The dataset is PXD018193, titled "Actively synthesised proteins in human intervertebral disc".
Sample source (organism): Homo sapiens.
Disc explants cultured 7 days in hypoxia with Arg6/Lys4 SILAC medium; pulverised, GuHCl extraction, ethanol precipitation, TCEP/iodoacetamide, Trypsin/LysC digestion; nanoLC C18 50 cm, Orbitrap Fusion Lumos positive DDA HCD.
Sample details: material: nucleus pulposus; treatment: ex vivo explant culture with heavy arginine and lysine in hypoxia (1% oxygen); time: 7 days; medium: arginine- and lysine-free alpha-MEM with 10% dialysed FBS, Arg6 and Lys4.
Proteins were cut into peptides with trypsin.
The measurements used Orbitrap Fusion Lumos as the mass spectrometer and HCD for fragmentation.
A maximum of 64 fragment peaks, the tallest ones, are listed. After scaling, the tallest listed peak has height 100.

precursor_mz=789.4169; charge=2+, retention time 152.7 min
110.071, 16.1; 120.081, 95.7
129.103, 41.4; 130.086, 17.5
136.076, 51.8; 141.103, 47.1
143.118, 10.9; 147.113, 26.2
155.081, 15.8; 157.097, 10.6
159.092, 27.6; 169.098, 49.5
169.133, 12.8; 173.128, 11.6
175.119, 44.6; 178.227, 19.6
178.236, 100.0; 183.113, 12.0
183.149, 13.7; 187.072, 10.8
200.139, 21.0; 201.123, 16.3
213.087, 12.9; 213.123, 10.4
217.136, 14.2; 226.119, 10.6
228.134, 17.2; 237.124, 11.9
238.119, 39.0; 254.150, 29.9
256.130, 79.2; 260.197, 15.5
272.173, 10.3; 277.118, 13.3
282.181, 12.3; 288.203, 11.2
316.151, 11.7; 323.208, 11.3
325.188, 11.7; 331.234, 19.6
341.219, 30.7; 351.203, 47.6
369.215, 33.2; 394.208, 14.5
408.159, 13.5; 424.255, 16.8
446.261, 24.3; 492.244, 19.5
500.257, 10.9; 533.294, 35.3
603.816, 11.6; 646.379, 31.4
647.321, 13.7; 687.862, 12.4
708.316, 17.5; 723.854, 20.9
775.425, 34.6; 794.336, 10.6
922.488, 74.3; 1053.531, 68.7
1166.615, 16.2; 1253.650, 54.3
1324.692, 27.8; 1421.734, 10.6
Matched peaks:
m/z 147.113: y1 +K
m/z 260.197: y2 +L
m/z 331.234: y3 +A
m/z 446.261: y4 +D
m/z 533.294: y5 +S
m/z 646.379: y6 +I
m/z 775.425: y7 +E
m/z 922.488: y8 +F
m/z 1053.531: y9 +M
m/z 1166.615: y10 +L
m/z 1253.650: y11 +S
m/z 1324.692: y12 +A
m/z 1421.734: y13 +P
m/z 157.097: b1 +[Carbamyl]-L
m/z 254.150: b2 +P
m/z 325.188: b3 +A
m/z 130.086: y1-NH3
m/z 394.208: b4-H2O
m/z 129.103: a1
m/z 238.119: internal-PAS-H2O
m/z 256.130: internal-PAS
m/z 316.151: internal-ISD
m/z 369.215: internal-PASL
m/z 408.159: internal-MFE
m/z 500.257: internal-PASLM
m/z 647.321: internal-PASLMF
m/z 120.081: imm. F
Putative IDs:
- [Carbamyl]-LPASLMFEISDALK, probability 0.80
- something unlisted, probability 0.20